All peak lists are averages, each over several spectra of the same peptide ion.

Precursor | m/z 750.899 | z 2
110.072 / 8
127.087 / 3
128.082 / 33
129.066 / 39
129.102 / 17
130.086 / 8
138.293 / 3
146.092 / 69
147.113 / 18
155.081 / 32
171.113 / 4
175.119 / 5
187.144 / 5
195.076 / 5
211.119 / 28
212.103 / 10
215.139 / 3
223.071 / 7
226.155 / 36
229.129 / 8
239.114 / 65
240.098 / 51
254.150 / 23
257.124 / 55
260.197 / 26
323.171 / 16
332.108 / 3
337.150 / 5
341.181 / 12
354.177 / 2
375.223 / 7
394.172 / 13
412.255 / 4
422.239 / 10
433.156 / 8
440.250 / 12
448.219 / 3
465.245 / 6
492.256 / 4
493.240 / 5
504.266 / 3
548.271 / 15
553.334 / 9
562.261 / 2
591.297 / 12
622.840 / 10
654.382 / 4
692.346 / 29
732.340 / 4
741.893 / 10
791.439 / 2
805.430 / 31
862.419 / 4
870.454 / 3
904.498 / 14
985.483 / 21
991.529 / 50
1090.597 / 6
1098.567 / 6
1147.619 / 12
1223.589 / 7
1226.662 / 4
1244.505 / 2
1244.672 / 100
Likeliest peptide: QQPGVSVITSEDIK (prob. 99%)
Modifications: none
Explained intensity: 66%
Stretches of unproven order: none
What each peak is: y1 = 147.113; y2 = 260.197; y3 = 375.223; y4 = 504.266; y5 = 591.297; y6 = 692.346; y7 = 805.430; y8 = 904.498; y9 = 991.529; y10 = 1090.597; y11 = 1147.619; y12 = 1244.672; y12²⁺ = 622.840; b2 = 257.124; b3 = 354.177; y1-H2O = 129.102; y1-NH3 = 130.086; y12-H2O = 1226.662; b2-H2O = 239.114; b2-NH3 = 240.098; b3-NH3 = 337.150; b4-NH3 = 394.172; b5-H2O = 492.256; b5-NH3 = 493.240; b8-H2O = 791.439; b12-H2O = 1223.589; a2 = 229.129; prec-H2O²⁺ = 741.893; internal-PG-CO = 127.087; internal-PG = 155.081; internal-IT-CO = 187.144; internal-IT = 215.139; internal-PGV = 254.150; internal-SED = 332.108; internal-PGVS = 341.181; internal-TSED = 433.156; internal-PGVSV = 440.250; internal-PGVSVI = 553.334

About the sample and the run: The sample derives from Escherichia coli. The spectra were recorded with HCD fragmentation.